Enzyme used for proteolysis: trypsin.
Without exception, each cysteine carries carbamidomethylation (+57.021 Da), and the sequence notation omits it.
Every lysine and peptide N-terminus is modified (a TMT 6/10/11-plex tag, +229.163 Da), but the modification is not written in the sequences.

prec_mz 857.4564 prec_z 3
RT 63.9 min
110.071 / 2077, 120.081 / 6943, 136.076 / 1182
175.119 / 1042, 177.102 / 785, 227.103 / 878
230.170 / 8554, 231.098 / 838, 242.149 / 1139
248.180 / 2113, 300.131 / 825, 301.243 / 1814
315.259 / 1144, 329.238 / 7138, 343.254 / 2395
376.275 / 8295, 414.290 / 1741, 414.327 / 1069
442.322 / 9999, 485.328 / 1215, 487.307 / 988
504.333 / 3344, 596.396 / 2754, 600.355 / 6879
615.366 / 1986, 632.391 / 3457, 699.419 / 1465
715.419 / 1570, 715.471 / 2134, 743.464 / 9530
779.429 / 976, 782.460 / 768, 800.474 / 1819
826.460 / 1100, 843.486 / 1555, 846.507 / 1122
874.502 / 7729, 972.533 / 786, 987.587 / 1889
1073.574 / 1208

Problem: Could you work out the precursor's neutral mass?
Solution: 2569.347 Da = 3 × (m/z − 1.00728).

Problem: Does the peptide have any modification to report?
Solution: Yes. Mods: oxidation on M16.

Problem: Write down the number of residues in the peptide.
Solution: The peptide is 19 residues long.

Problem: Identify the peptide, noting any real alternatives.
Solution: VIPGFMIQGGGFTEQM(ox)QQK, probability 99%

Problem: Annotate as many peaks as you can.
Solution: b2 at 442.322; b5 at 743.464; intact tag at 230.170; y1 at 376.275; b6 at 874.502; b1 at 329.238; imm F at 120.081; y3 at 632.391; y2 at 504.333; b4 at 596.396; a5 at 715.471; y3-NH3 at 615.366; b7 at 987.587; a1 at 301.243; y5-CH4SO at 843.486; y7-CH4SO at 1073.574; internal IQ at 242.149; a6 at 846.507; a2 at 414.327; y2-NH3 at 487.307; y4 at 779.429; internal TE at 231.098; internal QGGG at 300.131; y6-CH4SO at 972.533